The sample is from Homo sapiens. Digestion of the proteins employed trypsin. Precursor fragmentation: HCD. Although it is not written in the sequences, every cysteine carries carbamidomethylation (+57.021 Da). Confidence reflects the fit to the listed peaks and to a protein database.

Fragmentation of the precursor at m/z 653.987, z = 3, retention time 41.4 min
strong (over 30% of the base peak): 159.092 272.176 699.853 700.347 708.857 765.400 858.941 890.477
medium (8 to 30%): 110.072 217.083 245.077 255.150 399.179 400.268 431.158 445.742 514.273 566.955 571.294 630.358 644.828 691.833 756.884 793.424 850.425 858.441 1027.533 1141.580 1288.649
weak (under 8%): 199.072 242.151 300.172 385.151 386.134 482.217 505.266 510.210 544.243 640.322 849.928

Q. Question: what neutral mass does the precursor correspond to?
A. 1958.939 Da, found by subtracting 1.00728 from the m/z and multiplying the difference by 3.

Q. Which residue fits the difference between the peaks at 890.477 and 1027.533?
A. The match is histidine (H): gap 137.056, residue mass 137.059.

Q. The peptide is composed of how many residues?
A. The peptide is 15 residues long.

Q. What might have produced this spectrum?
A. N[Deamidated]EWIQFNHPYTEKPR
Match probability: 0.99

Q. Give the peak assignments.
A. 110.072 = imm. H, 159.092 = imm. W, 217.083 = a2, 242.151 = IQ internal, 245.077 = b2, 272.176 = y2, 300.172 = WI internal, 399.179 = FNH internal, 400.268 = y3, 431.158 = b3, 445.742 = y7(2+), 505.266 = y8-18(2+), 514.273 = y8(2+), 544.243 = b4, 571.294 = y9(2+), 630.358 = y5, 644.828 = y10(2+), 699.853 = y11-18(2+), 700.347 = y11-17(2+), 708.857 = y11(2+), 756.884 = y12-17(2+), 765.400 = y12(2+), 793.424 = y6, 849.928 = y13-17(2+), 850.425 = y13-17(2+) 13C, 858.441 = y13(2+), 858.941 = y13(2+) 13C, 890.477 = y7, 1027.533 = y8, 1141.580 = y9, 1288.649 = y10

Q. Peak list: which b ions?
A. b2, b3 and b4.

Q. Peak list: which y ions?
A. y2, y3, y5, y6, y7, y8, y9, y10, y11, y12 and y13.